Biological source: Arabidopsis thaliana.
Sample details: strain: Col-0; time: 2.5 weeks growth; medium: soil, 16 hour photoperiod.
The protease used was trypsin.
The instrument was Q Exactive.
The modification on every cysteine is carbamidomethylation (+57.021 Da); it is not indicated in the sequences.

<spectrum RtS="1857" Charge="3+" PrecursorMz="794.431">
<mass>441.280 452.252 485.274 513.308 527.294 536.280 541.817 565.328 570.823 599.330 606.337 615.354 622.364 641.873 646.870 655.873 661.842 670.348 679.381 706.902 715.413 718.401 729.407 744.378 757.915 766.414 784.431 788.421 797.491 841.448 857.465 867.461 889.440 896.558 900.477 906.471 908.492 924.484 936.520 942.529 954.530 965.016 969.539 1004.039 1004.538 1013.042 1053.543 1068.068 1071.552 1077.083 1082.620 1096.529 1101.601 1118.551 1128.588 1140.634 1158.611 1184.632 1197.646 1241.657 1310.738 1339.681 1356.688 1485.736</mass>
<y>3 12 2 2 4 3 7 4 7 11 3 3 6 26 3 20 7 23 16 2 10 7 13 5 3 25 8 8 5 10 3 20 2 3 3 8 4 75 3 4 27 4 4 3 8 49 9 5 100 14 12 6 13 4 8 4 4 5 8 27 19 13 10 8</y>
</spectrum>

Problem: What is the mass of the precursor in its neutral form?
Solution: 2380.271 Da. Working: subtract the proton mass 1.00728 from the m/z, then multiply by 3.

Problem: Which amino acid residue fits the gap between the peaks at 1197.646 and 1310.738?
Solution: The match is leucine or isoleucine (L/I): gap 113.092, residue mass 113.084.

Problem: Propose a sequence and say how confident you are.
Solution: VEKPKSKVEDGIFGTSGGIGFTK
Conf.: very strong, 99%

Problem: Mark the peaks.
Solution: 452.252 = y4, 513.308 = b9^2+, 536.280 = y11^2+, 570.823 = b10^2+, 599.330 = b11^2+, 622.364 = y6, 646.870 = b12-18^2+, 655.873 = b12^2+, 679.381 = y7, 729.407 = b13^2+, 757.915 = b14^2+, 766.414 = y8, 797.491 = b7, 867.461 = y9, 896.558 = b8, 906.471 = y10-18, 924.484 = y10, 1004.039 = y20-18^2+, 1013.042 = y20^2+, 1053.543 = y11-18, 1071.552 = y11, 1077.083 = y21^2+, 1140.634 = b10, 1184.632 = y12, 1197.646 = b11, 1241.657 = y13, 1310.738 = b12, 1356.688 = y14, 1485.736 = y15